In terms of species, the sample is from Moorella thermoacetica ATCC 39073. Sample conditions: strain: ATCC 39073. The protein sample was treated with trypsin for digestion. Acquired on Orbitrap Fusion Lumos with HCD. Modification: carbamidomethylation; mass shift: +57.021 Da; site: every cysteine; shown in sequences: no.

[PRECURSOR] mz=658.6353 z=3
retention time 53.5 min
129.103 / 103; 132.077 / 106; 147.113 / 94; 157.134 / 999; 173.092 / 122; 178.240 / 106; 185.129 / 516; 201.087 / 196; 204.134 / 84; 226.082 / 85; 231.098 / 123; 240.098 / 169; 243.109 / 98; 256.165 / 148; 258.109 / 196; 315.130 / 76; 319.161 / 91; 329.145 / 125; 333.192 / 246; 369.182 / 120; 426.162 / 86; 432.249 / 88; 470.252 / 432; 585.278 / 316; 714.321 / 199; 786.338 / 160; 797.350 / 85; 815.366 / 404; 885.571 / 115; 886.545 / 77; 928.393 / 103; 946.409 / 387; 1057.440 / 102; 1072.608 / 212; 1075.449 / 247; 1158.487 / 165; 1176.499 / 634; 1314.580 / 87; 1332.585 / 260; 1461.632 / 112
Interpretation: ALAEQEGVTEMTEDHWK
Confidence: secure
Mass error: +0.2 ppm
Explained intensity: 84%
Protein: DsrC-like protein (Moth_1632, Q2RI05)
Protein positions: 32-48
Observed mass: 1972.884 Da
Fragment annotation:
129.103 / 103 <y1-H2O+>; 132.077 / 106 <?>; 147.113 / 94 <y1+>; 157.134 / 999 <a2+>; 173.092 / 122 <AE-CO internal>; 178.240 / 106 <?>; 185.129 / 516 <b2+>; 201.087 / 196 <AE internal>; 204.134 / 84 <?>; 226.082 / 85 <?>; 231.098 / 123 <TE internal>; 240.098 / 169 <EQ-H2O internal>; 243.109 / 98 <?>; 256.165 / 148 <b3+>; 258.109 / 196 <EQ internal>; 315.130 / 76 <QEG internal>; 319.161 / 91 <?>; 329.145 / 125 <AEQ internal>; 333.192 / 246 <y2+>; 369.182 / 120 <?>; 426.162 / 86 <?>; 432.249 / 88 <?>; 470.252 / 432 <y3+>; 585.278 / 316 <y4+>; 714.321 / 199 <y5+>; 786.338 / 160 <y13-H2O++>; 797.350 / 85 <y6-H2O+>; 815.366 / 404 <y6+>; 885.571 / 115 <?>; 886.545 / 77 <?>; 928.393 / 103 <y7-H2O+>; 946.409 / 387 <y7+>; 1057.440 / 102 <y8-H2O+>; 1072.608 / 212 <?>; 1075.449 / 247 <y8+>; 1158.487 / 165 <y9-H2O+>; 1176.499 / 634 <y9+>; 1314.580 / 87 <y11-H2O+>; 1332.585 / 260 <y11+>; 1461.632 / 112 <y12+>